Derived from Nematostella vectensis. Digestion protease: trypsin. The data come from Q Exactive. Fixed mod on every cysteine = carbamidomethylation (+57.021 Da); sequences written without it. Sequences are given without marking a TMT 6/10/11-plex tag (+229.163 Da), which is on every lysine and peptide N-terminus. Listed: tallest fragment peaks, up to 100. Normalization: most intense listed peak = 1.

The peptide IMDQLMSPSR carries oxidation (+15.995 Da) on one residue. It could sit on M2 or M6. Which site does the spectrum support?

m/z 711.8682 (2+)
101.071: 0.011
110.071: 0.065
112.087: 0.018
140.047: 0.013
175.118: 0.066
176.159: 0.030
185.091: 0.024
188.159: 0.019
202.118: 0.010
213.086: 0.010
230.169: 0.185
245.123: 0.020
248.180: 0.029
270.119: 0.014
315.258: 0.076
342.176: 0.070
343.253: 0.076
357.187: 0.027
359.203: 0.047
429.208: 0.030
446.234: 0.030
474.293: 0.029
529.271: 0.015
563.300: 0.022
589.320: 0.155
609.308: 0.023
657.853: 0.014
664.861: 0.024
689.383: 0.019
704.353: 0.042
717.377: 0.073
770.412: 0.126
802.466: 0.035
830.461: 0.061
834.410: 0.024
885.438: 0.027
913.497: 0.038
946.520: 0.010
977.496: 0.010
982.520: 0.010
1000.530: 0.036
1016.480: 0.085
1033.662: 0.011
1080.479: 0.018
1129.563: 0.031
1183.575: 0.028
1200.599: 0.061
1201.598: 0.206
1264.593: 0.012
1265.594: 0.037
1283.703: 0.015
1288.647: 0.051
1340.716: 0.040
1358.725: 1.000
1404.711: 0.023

Position of the modification: M6. Written out: IMDQLM(+15.99)SPSR. There is a fit between b3 at 589.320, b4 at 717.377 and b5 at 830.461 and M6, and none between b3 at 589.320, b4 at 717.377 and b5 at 830.461 and M2.

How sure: almost certain, 99%
Peak labels: 101.07 = Imm-Q; 112.09 = Imm-R-NH3; 175.12 = y1; 230.17 = cleaved tag; 245.12 = y2-NH3; 315.26 = a1; 342.18 = y3-NH3; 343.25 = b1; 359.20 = y3; 429.21 = y4-NH3; 446.23 = y4; 474.29 = b2; 529.27 = y5-CH4SO; 589.32 = b3; 689.38 = a4; 717.38 = b4; 770.41 = y7-CH4SO; 802.47 = a5; 830.46 = b5; 834.41 = y7; 885.44 = y8-CH4SO; 913.50 = b6-CH4SO; 977.50 = b6; 1000.53 = b7-CH4SO; 1016.48 = y9-CH4SO; 1080.48 = y9